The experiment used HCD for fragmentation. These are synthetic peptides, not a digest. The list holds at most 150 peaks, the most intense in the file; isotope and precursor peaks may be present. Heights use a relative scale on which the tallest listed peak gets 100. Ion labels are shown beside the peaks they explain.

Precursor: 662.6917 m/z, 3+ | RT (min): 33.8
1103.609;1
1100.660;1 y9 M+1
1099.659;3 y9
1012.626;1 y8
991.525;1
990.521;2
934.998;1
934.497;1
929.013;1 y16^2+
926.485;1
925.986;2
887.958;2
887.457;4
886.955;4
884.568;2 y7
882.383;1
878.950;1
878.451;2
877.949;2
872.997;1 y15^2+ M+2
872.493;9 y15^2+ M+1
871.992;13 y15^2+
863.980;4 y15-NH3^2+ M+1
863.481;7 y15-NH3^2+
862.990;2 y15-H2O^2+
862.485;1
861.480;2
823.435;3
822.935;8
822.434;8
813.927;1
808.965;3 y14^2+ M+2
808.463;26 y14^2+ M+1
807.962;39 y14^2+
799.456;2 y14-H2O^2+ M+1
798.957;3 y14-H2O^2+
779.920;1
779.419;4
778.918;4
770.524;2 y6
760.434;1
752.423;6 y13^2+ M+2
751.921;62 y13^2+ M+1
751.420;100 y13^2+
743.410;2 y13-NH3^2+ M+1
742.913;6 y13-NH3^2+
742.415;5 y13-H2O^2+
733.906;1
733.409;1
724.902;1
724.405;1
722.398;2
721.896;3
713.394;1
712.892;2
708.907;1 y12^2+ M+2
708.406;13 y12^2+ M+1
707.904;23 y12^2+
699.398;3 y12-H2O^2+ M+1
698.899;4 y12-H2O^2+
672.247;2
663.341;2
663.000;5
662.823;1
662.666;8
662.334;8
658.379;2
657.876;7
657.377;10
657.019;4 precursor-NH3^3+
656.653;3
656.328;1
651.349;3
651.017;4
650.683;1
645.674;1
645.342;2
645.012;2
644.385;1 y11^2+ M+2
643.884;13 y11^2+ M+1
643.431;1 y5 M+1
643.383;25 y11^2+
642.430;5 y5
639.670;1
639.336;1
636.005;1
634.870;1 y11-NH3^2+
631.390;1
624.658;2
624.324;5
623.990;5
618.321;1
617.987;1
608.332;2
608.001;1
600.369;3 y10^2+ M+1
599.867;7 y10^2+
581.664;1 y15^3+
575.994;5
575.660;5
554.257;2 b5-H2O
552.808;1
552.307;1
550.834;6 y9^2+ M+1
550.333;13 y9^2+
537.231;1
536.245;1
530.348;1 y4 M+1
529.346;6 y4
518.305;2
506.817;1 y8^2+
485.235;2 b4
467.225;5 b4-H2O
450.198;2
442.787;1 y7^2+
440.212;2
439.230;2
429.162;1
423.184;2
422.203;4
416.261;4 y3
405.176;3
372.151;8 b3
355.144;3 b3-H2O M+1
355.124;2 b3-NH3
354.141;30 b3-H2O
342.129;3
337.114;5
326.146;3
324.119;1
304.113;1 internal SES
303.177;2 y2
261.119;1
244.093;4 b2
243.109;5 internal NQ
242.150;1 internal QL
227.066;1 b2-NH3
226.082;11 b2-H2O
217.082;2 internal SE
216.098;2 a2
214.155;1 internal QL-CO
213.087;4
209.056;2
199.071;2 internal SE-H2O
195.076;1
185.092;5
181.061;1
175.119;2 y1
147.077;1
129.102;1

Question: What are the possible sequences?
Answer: ENQLSESVSQNKILLQR
ID confidence: almost certain, 99%